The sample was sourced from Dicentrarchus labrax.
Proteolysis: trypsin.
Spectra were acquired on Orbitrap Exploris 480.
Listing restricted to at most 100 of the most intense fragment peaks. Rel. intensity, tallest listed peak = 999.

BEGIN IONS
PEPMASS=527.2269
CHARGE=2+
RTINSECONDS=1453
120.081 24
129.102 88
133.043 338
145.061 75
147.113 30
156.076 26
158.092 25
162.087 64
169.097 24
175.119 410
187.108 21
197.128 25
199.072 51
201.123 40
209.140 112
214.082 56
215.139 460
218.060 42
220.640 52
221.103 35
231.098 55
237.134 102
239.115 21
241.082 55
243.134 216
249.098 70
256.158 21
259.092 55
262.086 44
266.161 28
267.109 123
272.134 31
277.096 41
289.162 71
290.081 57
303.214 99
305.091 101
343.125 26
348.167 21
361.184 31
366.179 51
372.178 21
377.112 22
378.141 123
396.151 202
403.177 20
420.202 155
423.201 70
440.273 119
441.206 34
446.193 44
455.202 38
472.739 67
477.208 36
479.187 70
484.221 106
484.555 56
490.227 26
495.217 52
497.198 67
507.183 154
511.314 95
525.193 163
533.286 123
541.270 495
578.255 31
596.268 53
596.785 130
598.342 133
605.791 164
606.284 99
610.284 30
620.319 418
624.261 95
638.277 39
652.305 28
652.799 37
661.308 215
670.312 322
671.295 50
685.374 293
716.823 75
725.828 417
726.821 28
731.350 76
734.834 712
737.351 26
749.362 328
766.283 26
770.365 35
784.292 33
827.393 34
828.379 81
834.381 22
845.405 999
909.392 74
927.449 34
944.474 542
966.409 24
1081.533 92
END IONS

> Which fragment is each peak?
imm C(cam) 133.043
b2 145.061
y1-NH3 158.092
y1 175.119
y2-NH3 272.134
a3 277.096
y2 289.162
b3 305.091
y6-H2O++ 366.179
y3-NH3 403.177
y3 420.202
y7-H2O++ 446.193
y7++ 455.202
y4 533.286
y5 620.319
y6-H2O 731.350
y6 749.362
y7 909.392
y8 966.409

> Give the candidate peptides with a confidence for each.
SGC[Carbamidomethyl]ESLMNR
Match confidence: 99%

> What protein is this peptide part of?
FZ domain-containing protein (LOC127366462, A0A8C4H0P9), residues 345 to 353.

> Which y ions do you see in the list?
y1, y2, y3, y4, y5, y6, y7 and y8.

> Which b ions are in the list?
b2 and b3.